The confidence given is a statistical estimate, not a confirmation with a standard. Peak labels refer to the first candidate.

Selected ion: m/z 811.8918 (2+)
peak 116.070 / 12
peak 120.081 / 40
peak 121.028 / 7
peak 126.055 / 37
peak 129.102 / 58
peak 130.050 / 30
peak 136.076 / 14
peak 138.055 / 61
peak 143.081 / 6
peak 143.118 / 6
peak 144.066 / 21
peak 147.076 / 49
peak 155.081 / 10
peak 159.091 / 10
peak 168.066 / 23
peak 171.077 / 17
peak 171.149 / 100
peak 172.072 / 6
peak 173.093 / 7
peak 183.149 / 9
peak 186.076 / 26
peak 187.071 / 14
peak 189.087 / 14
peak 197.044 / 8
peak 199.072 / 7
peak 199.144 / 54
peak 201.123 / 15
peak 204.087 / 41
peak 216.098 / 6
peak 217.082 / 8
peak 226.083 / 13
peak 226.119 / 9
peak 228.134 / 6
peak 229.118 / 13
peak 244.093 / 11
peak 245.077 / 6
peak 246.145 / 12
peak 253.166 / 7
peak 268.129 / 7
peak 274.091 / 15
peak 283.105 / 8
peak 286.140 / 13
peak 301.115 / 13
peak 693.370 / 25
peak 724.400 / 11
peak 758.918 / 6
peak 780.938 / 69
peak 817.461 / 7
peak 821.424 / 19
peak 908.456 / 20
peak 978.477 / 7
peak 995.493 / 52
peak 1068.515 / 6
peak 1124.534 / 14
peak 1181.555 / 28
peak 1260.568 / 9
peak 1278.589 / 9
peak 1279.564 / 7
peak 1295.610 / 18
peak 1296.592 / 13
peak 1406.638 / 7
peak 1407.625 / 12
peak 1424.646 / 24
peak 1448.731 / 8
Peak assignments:
- y(1), 147.08
- y(2), 246.15
- y(6), 693.37
- y(7), 821.42
- y(8), 908.46
- y(9), 995.49
- y(10), 1124.53
- y(11), 1181.56
- y(12), 1295.61
- y(13), 1424.65
- b(2), 199.14
- y(1)-17, 130.05
- y(2)-18, 228.13
- y(2)-17, 229.12
- y(9)-17, 978.48
- y(12)-17, 1278.59
- y(13)-18, 1406.64
- y(13)-17, 1407.63
- a(2), 171.15
- internal NG, 172.07
- internal GE, 187.07
- internal ES-28, 189.09
- internal ES-18, 199.07
- internal SQ, 216.10
- internal ES, 217.08
- internal EN-18, 226.08
- internal EN, 244.09
- internal ENG-18, 283.11
- internal ENG, 301.12
- immonium F, 120.08
Assignment: VVENGESSQGRFSVQ - 0.99
Elemental formula: C67H107N21O26; Bonds covered: 10 of 14; Protein match: Uromodulin (UMOD, P07911); Position in protein: 537-551; Species: Homo sapiens; Order not shown by the fragments: G10-S13

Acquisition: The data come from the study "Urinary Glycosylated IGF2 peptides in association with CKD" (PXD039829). Organism(s): Homo sapiens. Experimental condition: material: urine; method: CE-MS/MS, Orbitrap Velos, positive mode, HCD. Keep in mind that nobody digested this sample with a protease before measuring it.